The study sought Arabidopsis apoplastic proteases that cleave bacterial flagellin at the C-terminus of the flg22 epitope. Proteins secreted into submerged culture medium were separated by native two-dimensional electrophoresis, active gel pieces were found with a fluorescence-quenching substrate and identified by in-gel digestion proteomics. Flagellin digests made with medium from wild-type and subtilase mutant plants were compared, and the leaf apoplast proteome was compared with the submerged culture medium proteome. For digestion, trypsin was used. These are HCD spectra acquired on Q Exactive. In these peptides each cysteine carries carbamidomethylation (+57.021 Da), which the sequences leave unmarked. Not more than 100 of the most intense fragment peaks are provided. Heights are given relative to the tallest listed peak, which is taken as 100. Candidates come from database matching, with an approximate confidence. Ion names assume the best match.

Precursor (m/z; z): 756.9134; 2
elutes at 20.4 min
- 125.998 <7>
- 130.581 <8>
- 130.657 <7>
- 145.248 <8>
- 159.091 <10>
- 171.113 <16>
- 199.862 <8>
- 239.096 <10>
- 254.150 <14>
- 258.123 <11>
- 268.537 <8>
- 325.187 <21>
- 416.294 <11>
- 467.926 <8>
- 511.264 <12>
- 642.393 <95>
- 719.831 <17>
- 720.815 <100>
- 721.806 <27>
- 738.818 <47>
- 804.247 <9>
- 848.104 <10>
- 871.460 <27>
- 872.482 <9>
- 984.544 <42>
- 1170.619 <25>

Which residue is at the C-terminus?
K, that is, lysine.

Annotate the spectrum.
y3 = 416.29, y5 = 642.39, y7 = 871.46, y8 = 984.54, y9 = 1170.62, b2 = 171.11, b3-H2O = 254.15, b4-H2O = 325.19, b5-H2O = 511.26, int AW = 258.12, W immonium = 159.09

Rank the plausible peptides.
VATAWLNDPEIRK (almost certain, 99%)

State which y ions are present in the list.
y3, y5, y7, y8 and y9.

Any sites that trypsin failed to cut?
The missed-cleavage count is 1, with no cut after R12.